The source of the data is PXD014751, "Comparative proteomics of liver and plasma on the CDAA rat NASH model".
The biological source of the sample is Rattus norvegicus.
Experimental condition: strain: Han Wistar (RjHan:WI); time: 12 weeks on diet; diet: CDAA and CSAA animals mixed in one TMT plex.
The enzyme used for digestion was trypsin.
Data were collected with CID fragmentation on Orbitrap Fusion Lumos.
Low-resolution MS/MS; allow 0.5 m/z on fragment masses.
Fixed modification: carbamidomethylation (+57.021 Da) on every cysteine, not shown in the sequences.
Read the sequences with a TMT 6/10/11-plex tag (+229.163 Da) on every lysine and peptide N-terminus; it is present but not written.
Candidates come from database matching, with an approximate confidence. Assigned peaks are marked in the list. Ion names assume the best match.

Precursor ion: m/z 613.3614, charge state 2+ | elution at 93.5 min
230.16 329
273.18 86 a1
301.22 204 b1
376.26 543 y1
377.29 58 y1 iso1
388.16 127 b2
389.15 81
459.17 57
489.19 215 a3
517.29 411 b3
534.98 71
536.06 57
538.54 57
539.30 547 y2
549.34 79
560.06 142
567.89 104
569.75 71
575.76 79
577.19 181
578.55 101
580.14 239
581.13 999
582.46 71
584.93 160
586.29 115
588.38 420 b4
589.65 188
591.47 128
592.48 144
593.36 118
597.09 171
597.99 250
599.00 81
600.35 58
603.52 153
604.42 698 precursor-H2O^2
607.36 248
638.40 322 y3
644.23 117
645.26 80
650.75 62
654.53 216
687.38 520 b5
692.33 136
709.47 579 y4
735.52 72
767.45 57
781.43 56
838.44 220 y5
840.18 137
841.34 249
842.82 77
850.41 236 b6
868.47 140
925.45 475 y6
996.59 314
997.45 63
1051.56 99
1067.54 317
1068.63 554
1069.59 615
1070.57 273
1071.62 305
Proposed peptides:
  ASEAVYK	0.99
Mods: only the fixed ones | Molecular formula: C50[13C]8H94N10[15N]2O16 | Monoisotopic mass: 1224.7120 Da | Error: -3.0 ppm | Backbone bonds with an ion: 6 of 6 | Observed mass: 1224.708 Da